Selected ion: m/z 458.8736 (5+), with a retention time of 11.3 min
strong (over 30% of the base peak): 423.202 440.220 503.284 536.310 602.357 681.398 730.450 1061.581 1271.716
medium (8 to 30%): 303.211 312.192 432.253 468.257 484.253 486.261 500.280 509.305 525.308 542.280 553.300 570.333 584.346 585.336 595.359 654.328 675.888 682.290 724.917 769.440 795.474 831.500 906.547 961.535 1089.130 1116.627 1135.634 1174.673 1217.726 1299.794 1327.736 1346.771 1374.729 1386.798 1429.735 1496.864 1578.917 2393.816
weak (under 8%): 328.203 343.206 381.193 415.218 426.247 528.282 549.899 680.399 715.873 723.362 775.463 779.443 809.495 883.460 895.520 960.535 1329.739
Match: LPARDLKPKPITETKVAEKR
Confidence: 0.99
Other candidates: nothing close
Modifications: none; Molecular formula: C102H180N30O29; Matched intensity: 60%; Bonds covered: 13 of 19; Protein: Microtubule-associated protein 4 (Map4, Q5M7W5); Species: Rattus norvegicus; Neutral mass: 2289.332 Da; Order not shown by the fragments: P2-D5, L6-K7, P8-K9, K19-R20
What each peak is:
- y2, 303.211
- y3, 432.253
- y4, 503.284
- y5, 602.357
- y6, 730.450
- y7, 831.500
- y8, 960.535
- y9, 1061.581
- y10, 1174.673
- y11, 1271.716
- y13, 1496.864
- y19 2+, 1089.130
- b5, 553.300
- y4-NH3, 486.261
- y5-H2O, 584.346
- y5-NH3, 585.336
- a5, 525.308
- internal PIT, 312.192
- internal PARD, 440.220
- internal PITET, 542.280
- internal PARDLK, 681.398

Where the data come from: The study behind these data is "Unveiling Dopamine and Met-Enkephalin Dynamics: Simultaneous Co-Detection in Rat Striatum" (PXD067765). Sample origin: Rattus norvegicus. Sample details: material: striatal slice releasate; extract: C18 microbead capture. These peptides were analyzed without prior protease digestion. MS instrument: timsTOF Pro 2.